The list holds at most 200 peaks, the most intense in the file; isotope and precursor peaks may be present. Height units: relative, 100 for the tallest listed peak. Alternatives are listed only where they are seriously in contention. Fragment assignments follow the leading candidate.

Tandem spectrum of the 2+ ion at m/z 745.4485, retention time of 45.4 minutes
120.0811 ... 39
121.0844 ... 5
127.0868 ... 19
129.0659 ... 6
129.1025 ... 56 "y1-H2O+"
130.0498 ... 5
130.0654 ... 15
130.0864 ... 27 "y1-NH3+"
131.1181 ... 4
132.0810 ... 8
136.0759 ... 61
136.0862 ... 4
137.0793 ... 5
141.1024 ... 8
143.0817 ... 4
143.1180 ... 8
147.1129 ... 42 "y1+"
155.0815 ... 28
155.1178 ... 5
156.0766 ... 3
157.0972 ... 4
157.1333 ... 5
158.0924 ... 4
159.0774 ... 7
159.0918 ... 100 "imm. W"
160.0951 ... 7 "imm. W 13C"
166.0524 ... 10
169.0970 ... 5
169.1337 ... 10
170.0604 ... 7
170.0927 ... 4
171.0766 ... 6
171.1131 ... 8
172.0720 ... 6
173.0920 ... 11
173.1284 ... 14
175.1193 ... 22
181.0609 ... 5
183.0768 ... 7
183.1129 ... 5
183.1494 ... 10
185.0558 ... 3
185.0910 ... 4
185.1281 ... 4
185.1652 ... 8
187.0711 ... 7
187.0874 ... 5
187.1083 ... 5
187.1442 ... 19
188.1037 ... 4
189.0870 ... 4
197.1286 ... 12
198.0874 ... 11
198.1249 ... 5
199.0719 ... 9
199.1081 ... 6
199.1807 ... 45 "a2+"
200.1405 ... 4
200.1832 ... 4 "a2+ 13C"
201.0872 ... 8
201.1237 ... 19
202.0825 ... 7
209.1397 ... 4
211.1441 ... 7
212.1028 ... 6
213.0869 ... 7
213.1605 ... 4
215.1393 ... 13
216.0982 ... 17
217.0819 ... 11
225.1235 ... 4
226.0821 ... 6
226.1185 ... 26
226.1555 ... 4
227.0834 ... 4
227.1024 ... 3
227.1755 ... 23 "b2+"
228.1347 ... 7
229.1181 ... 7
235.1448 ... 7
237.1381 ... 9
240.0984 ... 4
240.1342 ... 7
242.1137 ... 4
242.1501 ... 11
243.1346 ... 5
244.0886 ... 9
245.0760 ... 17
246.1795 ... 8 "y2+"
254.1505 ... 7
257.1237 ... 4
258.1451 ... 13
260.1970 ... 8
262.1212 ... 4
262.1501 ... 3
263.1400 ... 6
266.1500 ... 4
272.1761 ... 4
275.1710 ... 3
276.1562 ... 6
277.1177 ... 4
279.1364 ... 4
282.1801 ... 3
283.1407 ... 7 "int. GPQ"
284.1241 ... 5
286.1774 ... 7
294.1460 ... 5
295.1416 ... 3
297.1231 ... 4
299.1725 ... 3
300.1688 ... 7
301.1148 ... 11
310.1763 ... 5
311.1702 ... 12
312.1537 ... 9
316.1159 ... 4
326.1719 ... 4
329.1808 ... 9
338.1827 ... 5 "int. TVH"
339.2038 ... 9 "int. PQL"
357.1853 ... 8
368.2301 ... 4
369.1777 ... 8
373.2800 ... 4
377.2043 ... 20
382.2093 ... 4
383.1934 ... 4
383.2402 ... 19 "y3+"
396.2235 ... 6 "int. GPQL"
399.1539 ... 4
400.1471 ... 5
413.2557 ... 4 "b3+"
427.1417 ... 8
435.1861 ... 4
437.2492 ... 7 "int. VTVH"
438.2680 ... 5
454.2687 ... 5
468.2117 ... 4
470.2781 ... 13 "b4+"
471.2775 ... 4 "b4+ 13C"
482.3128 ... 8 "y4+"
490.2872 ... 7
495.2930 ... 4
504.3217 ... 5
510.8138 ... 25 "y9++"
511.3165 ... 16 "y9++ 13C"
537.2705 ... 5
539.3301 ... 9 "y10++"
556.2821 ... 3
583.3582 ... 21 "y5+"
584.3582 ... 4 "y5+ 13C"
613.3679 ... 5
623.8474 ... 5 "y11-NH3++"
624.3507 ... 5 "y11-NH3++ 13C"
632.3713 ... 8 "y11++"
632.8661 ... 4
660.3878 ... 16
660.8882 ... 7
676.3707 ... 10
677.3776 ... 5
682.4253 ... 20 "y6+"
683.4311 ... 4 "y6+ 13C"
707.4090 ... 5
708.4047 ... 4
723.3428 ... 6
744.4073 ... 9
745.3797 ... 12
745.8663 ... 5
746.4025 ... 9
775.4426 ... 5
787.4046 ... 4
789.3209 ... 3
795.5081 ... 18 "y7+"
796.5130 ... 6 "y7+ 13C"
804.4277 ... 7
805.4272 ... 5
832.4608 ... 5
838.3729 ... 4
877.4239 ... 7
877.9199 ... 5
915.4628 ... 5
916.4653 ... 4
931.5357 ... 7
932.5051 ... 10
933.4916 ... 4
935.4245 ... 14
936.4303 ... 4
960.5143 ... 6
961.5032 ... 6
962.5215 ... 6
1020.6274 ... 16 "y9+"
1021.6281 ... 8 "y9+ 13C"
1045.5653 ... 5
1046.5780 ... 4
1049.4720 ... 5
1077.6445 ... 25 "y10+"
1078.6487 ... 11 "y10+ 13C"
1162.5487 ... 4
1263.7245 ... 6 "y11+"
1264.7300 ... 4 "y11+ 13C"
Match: ILWGPQLVTVHVK, probability 0.99
Precursor error: +0.5 ppm
Bonds covered: 10 of 12
Species: Mus musculus
Observed mass: 1488.882 Da
Stretches of unproven order: P5-Q6

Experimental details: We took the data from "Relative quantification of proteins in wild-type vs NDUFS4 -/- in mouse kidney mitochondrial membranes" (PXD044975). This one is from Mus musculus. The study examines how loss of complex I subunit NDUFS4, in a mouse model of Leigh syndrome, affects complex I structure, assembly and function. This dataset gives label-free relative quantification of proteins in kidney mitochondrial membranes from wild-type and ndufs4 knockout littermates, with repeated injections of one sample per genotype. Conditions of this sample: material: kidney mitochondrial membranes; genotype: wild type; health: healthy; time: age 4-5 weeks. The protein sample was treated with trypsin for digestion. Precursors were fragmented using HCD; instrument: Q Exactive HF.